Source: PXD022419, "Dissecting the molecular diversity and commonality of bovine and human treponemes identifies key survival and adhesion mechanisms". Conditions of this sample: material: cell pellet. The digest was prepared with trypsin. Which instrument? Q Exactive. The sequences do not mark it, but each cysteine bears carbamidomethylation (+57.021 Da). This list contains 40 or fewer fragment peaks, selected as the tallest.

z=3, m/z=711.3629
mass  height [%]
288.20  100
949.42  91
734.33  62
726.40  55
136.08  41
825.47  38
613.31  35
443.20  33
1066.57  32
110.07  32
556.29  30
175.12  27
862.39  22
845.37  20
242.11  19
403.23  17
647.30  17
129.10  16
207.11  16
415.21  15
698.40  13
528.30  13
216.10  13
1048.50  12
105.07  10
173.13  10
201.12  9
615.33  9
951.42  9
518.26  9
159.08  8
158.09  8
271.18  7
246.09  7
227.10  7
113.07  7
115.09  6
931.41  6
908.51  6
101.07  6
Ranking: {"AAYHIGIVTGTVSQSEDDLR": "99%"}
Modified residues: none; Elemental formula: C91H146N26O33; Precursor mass error: +5.8 ppm; Share of listed intensity explained: 89%; Backbone bonds with an ion: 14 of 19; Protein: DUF3798 domain-containing protein (FUT82_04205, A0A0B7GZD5); Location: 39-58; Stretches of unproven order: A1-H4, T9-T11
Peak annotations: y1+ +R 175.12, y2+ +L 288.20, y3+ +D 403.23, y4+ +D 518.26, y5+ +E 647.30, y6+ +S 734.33, y7+ +Q 862.39, y8+ +S 949.42, y9+ +V 1048.50, b4+ 443.20, b5+ +I 556.29, b6+ +G 613.31, b7+ +I 726.40, b8+ +V 825.47, y1-NH3+ 158.09, y2-NH3+ 271.18, y7-NH3+ 845.37, y8-H2O+ 931.41, b9-H2O+ 908.51, b11-H2O+ 1066.57, a2+ 115.09, a4+ 415.21, a5+ 528.30, a7+ 698.40, int TG 159.08, int VT-CO 173.13, int VT 201.12, int SQ 216.10, Imm-Q 101.07, Imm-H 110.07, Imm-Y 136.08